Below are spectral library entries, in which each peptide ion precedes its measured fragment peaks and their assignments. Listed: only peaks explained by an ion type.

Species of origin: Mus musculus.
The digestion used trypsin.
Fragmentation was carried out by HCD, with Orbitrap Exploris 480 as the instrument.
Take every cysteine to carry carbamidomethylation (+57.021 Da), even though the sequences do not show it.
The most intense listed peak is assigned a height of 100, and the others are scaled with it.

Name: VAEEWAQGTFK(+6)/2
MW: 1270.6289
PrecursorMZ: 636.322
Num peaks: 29
120.081 18 imm. F
135.123 15 y1-H2O
136.107 10 y1-NH3
143.118 86 a2
153.133 18 y1
159.092 30 imm. W
171.113 100 b2
173.093 12 int(AE-CO)
201.087 30 int(AE)
231.097 8 int(EE-CO)
241.082 12 int(EE-H2O)
259.093 15 int(EE)
300.157 21 b3
300.203 14 y2
330.130 10 int(AEE)
440.260 8 y4-H2O
458.271 56 y4
568.319 11 y5-H2O
569.305 25 y5-NH3
586.330 37 y5
639.353 9 y6-H2O
657.367 82 y6
843.448 89 y7
954.490 10 y8-H2O
955.491 10 y8-H2O iso1
972.493 46 y8
1083.528 14 y9-H2O
1101.536 50 y9
1172.572 32 y10
Confidence: high

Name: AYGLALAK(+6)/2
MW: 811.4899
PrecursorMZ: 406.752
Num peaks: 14
135.123 6 y1-H2O
136.076 100 imm. Y
143.118 12 int(GL-CO)
153.133 10 y1
171.114 7 int(GL)
207.113 66 a2
224.170 19 y2
235.108 7 b2
242.150 27 int(GLA)
292.130 7 b3
337.253 9 y3
355.234 7 int(GLAL)
578.397 65 y6
741.461 10 y7
Confidence: high

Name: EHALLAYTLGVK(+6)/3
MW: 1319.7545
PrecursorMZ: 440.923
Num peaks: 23
110.072 9 imm. H
135.123 12 y1-H2O
136.076 100 imm. Y
136.105 10 y1-NH3
153.133 23 y1
187.145 7 int(TL-CO)
215.138 7 int(TL)
249.099 10 b2-H2O
267.109 18 b2
272.161 12 int(TLG)
309.223 28 y3
320.136 13 b3-H2O
338.147 39 b3
422.307 24 y4
433.220 12 b4-H2O
451.231 36 b4
523.355 42 y5
546.303 6 b5-H2O
564.314 25 b5
635.352 22 b6
668.412 7 y6-H2O
686.419 28 y6
757.452 10 y7
Confidence: fairly high